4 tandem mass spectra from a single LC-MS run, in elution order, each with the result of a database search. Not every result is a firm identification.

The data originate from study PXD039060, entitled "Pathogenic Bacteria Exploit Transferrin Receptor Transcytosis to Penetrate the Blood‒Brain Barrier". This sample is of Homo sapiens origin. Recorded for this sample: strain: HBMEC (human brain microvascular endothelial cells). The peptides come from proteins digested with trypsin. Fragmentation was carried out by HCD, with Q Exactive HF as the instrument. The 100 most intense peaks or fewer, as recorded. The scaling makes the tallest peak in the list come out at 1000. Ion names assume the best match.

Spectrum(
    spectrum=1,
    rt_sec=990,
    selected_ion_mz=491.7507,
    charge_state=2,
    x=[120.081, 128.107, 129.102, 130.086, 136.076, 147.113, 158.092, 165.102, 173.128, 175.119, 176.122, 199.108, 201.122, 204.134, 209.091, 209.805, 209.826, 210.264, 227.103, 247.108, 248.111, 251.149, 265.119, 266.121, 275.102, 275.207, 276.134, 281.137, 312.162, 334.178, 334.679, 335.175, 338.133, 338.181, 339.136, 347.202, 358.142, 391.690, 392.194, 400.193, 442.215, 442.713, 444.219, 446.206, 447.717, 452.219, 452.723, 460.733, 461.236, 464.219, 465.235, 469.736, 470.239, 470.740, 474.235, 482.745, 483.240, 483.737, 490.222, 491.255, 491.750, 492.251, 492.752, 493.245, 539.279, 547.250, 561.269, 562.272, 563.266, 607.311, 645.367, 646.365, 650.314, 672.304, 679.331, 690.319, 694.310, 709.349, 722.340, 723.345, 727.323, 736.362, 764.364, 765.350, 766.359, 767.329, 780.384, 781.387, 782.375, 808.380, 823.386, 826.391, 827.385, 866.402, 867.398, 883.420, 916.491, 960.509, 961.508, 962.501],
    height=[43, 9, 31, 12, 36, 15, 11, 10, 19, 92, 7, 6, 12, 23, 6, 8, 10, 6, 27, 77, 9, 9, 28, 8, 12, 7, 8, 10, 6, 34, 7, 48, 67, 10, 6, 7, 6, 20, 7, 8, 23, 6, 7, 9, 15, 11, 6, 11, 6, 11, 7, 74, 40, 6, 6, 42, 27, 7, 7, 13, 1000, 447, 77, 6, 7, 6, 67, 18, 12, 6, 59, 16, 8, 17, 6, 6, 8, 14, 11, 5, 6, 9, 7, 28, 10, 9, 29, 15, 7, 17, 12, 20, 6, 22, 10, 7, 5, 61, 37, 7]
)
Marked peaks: 175.119 y1 +R, 347.202 y3 +AT, 645.367 y6 +ALN, 782.375 y7 +D[+21.9819], 391.690 y7²⁺, 883.420 y8 +T, 442.215 y8²⁺, 201.122 b2 +VT, 338.133 b3 +D[+21.9819], 808.380 b8, 158.092 y1-NH3, 444.219 y4-NH3, 764.364 y7-H2O, 765.350 y7-NH3, 866.402 y8-NH3, 173.128 a2, 780.384 a8, 482.745 precursor-H2O²⁺, 483.240 precursor-NH3²⁺, 491.750 precursor²⁺, 176.122 y1 M+1, 339.136 b3 M+1, 392.194 y7²⁺ M+1, 442.713 y8²⁺ M+1, 483.737 precursor-NH3²⁺ M+1, 492.251 precursor²⁺ M+1, 492.752 precursor²⁺ M+2, 646.365 y6 M+1, 766.359 y7-NH3 M+1, 781.387 a8 M+1, 867.398 y8-NH3 M+1
Likeliest peptide: VTDALNATR plus a sodium ion in place of a proton (+21.982 Da), site not determined
ID confidence: strong, 90%
Other contenders: none

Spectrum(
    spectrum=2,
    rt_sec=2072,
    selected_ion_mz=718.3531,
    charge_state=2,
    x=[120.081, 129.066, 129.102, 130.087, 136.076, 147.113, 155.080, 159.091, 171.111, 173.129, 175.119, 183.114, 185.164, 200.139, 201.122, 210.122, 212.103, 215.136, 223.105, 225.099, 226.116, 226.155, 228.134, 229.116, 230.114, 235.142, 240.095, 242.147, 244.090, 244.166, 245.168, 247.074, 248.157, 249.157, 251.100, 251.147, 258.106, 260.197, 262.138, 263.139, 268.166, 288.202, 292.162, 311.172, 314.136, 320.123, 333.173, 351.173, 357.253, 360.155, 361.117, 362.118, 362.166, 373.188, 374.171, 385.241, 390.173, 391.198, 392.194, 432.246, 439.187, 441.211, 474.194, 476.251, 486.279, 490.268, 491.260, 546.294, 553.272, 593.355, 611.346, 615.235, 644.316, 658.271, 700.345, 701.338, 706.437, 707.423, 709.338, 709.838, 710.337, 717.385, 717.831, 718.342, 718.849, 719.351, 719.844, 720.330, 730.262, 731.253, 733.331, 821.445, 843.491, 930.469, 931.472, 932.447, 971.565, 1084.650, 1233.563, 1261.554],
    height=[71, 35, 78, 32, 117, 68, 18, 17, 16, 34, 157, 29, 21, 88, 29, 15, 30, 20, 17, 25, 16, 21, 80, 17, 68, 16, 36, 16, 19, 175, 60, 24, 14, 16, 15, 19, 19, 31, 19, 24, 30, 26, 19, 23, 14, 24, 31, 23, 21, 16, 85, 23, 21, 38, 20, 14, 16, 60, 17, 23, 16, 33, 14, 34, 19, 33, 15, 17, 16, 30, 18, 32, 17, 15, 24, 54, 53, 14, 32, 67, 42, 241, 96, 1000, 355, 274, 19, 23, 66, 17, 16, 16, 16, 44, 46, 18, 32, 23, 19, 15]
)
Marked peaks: 175.119 y1 +R, 288.202 y2 +L, 593.355 y5 +PHA, 706.437 y6 +I, 228.134 b2 +NL, 391.198 b3 +Y, 615.235 b5 +SD[+21.9819], 730.262 b6 +D, 210.122 b2-H2O, 373.188 b3-H2O, 374.171 b3-NH3, 200.139 a2, 709.338 precursor-H2O²⁺, 709.838 precursor-NH3²⁺, 136.076 Y immonium, 710.337 precursor-NH3²⁺ M+1
Likeliest peptide: NLYSDDIPHALR + a sodium ion in place of a proton (+21.982 Da) (site open)
ID confidence: strong, 90%
Other contenders: none

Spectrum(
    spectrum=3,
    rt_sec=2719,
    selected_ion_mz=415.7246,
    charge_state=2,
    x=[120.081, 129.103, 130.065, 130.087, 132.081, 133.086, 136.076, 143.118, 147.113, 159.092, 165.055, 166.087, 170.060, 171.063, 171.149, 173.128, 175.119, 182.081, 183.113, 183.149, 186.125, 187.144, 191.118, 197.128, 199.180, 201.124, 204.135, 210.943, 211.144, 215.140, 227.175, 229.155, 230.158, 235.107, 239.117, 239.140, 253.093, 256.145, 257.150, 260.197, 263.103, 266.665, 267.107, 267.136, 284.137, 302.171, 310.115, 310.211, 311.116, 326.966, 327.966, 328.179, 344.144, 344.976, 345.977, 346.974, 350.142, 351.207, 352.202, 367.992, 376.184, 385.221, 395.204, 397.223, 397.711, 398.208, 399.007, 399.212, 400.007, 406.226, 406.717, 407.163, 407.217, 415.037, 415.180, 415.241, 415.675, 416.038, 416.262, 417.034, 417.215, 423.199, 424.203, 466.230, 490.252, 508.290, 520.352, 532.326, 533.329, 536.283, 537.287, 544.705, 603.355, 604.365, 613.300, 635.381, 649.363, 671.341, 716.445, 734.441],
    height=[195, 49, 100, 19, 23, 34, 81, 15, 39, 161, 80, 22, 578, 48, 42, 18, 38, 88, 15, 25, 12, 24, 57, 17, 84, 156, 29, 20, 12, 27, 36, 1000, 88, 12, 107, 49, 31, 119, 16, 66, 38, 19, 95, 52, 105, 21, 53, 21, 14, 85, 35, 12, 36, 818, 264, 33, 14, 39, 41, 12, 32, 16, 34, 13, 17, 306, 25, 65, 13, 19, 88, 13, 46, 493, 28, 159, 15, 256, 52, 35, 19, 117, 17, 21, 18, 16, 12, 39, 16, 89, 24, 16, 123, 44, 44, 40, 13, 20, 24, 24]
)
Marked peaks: 182.081 y1 +Y, 253.093 b2 +DH, 310.115 b3 +G, 423.199 b4 +L, 536.283 b5 +L, 649.363 b6 +I, 395.204 a4, 508.290 a5, 406.717 precursor-H2O²⁺, 136.076 Y immonium, 311.116 b3 M+1, 407.217 precursor-H2O²⁺ M+1, 424.203 b4 M+1, 537.287 b5 M+1
Likeliest peptide: DHGLLIY
ID confidence: weak, 55%
Other contenders: none

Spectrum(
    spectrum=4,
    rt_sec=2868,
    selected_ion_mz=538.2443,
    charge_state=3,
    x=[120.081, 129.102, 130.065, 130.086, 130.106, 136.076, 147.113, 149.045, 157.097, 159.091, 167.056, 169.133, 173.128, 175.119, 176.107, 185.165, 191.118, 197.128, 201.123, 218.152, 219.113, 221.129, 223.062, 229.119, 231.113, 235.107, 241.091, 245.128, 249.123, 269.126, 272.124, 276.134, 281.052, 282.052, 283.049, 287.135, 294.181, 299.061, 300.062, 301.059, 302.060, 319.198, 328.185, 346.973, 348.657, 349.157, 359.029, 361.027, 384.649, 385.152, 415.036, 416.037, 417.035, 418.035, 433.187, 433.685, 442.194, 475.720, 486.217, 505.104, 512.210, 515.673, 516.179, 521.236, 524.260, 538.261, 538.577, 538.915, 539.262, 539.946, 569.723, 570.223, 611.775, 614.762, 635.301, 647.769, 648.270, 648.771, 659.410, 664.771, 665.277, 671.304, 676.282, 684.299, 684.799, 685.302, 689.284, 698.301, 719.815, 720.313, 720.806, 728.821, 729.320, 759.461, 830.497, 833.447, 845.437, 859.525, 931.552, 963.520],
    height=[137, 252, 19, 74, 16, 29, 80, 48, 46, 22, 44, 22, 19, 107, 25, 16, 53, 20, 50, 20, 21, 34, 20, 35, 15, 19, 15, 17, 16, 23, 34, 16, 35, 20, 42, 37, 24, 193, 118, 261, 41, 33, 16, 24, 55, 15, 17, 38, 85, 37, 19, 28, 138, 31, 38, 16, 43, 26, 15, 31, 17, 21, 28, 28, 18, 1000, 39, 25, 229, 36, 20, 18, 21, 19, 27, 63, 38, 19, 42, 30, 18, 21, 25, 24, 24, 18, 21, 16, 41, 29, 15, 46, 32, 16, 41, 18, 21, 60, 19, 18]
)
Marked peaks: 147.113 y1 +K, 218.152 y2 +A, 319.198 y3 +T, 635.301 y7, 845.437 y9 +PL, 614.762 y12²⁺ +VMD[+37.9469], 671.304 y13²⁺ +I, 728.821 y14²⁺ +D, 486.217 y14³⁺, 157.097 b2 +GV, 272.124 b3 +D, 130.086 y1-NH3, 201.123 y2-NH3, 719.815 y14-H2O²⁺, 129.102 a2, 328.185 internal VDI, 130.106 a2 M+1, 720.313 y14-H2O²⁺ M+1, 729.320 y14²⁺ M+1
Likeliest peptide: GVDIVMDPLGGSDTAK with a calcium ion in place of two protons (+37.947 Da); the site is not settled
ID confidence: strong, 90%
Other contenders: none